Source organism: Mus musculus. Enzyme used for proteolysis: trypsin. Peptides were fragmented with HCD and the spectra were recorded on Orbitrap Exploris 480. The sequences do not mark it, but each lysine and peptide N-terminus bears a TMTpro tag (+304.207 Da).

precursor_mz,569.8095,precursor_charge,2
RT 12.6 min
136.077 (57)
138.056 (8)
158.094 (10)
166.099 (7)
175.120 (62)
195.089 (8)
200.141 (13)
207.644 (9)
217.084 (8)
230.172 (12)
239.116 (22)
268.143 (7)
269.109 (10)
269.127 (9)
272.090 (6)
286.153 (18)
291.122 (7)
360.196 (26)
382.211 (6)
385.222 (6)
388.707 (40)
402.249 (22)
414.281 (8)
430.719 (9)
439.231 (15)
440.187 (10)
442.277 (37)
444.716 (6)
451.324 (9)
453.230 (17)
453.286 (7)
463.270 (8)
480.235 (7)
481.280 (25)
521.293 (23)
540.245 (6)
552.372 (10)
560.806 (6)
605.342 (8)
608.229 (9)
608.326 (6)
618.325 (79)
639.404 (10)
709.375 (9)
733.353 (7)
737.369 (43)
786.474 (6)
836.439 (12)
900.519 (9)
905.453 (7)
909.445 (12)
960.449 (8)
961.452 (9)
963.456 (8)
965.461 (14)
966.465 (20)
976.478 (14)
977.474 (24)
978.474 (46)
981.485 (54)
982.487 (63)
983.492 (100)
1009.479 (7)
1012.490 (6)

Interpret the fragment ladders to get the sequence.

In neutral form, the 2+ precursor at m/z 569.8095 has a mass of 1137.604 Da.

From a start of water plus a proton (19.018), the y ions read from the C-terminal end:
y1 175.120: +156.102 = R
y3 402.249: +227.129 = perhaps A + R, or L/I + N, or Q + V (order unknown)
y5 618.325: +216.076 = perhaps C + L/I, or D + T, or E + S (order unknown)
y6 733.353: +115.028 = D
MH+ exceeds the last y ion by 405.26, corresponding to T with the terminal +304.21

b ions: N-terminus first, starting mass one proton (1.007):
b2 521.293: +520.286 = perhaps C + L/I, or D + T, or E + S, after taking off the terminal +304.21 (order unknown)
b3 608.326: +87.033 = S
b4 737.369: +129.043 = E
b5 836.439: +99.070 = V
End of the b ladder to MH+ - H2O: 284.16 = perhaps Q + R (order unknown)

Between the cleavages of b 836.439 and y 175.120, by the precursor mass: 128.06 = Q

The matched sequence, TDSEVQR, has a theoretical mass of 1137.595 Da.

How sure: firm
Ions assigned: 158.094 (y1-NH3), 175.120 (y1), 286.153 (y2-NH3), 385.222 (y3-NH3), 402.249 (y3), 521.293 (b2), 560.806 (p-H2O^2+), 608.326 (b3), 618.325 (y5), 709.375 (a4), 733.353 (y6), 737.369 (b4), 836.439 (b5)